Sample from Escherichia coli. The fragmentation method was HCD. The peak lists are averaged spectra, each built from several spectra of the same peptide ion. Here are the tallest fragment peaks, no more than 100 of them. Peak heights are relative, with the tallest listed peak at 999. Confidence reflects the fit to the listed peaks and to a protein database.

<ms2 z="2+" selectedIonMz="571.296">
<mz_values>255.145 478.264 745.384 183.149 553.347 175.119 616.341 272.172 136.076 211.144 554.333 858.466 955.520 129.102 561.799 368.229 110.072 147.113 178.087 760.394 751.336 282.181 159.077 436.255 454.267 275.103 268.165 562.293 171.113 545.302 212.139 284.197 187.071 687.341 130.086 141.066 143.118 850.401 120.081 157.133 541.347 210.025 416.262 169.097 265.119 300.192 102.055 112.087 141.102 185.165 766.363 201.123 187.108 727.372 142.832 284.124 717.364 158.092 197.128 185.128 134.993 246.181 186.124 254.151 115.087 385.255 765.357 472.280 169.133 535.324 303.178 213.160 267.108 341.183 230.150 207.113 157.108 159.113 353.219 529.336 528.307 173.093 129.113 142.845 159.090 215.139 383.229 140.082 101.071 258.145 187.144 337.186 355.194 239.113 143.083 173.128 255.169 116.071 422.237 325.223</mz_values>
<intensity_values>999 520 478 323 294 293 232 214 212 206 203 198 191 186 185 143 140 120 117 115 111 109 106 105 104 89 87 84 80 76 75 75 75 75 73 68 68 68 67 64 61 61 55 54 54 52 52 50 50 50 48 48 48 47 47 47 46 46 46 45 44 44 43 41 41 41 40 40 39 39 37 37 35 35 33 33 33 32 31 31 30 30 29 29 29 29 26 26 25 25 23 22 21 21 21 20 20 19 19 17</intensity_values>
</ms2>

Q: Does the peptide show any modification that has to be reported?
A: No modification to report.

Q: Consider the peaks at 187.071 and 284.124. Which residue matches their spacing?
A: The spacing comes out at 97.053. That corresponds to proline (P), residue mass 97.053.

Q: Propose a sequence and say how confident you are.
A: GEPLEAEIQR
ID confidence: 0.99

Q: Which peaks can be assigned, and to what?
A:
* 101.07 = Imm-Q
* 102.06 = Imm-E
* 112.09 = Imm-R-17
* 129.11 = Imm-R
* 157.11 = y1-18
* 158.09 = y1-17
* 159.08 = a2
* 175.12 = y1
* 187.07 = b2
* 284.12 = b3
* 303.18 = y2
* 416.26 = y3
* 478.26 = y8^2
* 545.30 = y4
* 562.29 = p-18^2
* 616.34 = y5
* 727.37 = y6-18
* 745.38 = y6
* 858.47 = y7
* 955.52 = y8